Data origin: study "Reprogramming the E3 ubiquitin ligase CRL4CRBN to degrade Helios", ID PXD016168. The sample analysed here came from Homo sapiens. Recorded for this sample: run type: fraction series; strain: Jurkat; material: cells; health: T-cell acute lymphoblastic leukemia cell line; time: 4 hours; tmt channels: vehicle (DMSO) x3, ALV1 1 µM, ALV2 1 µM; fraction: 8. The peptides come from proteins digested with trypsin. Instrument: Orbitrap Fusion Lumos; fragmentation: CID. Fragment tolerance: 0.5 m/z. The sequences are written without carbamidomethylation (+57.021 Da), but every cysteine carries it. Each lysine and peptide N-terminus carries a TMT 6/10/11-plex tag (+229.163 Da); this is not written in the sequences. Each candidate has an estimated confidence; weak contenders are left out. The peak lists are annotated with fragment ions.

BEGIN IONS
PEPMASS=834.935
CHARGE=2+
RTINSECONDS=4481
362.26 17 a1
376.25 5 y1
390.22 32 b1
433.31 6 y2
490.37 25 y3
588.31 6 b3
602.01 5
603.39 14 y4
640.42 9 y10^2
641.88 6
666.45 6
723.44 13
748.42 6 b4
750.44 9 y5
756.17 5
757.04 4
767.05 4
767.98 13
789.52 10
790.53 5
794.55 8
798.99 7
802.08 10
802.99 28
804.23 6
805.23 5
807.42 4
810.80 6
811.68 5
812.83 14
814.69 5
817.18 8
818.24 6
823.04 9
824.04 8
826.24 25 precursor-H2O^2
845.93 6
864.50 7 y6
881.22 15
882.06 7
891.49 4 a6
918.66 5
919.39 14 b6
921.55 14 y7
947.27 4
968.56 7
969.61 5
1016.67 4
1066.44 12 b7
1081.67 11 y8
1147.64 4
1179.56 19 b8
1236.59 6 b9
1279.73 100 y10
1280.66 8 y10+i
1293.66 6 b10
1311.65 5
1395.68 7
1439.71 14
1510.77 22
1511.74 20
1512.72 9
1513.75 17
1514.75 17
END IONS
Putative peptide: CPTCGNFLGGK
Confidence in the match: almost certain
Other candidates: -
Formula: C66[13C]8H119N17[15N]2O20S2
Theoretical neutral mass: 1667.8529 Da
Intensity explained: 49%
Bonds covered: 9 of 10
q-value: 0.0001
Protein's organism: Homo sapiens
Precursor neutral mass: 1667.855 Da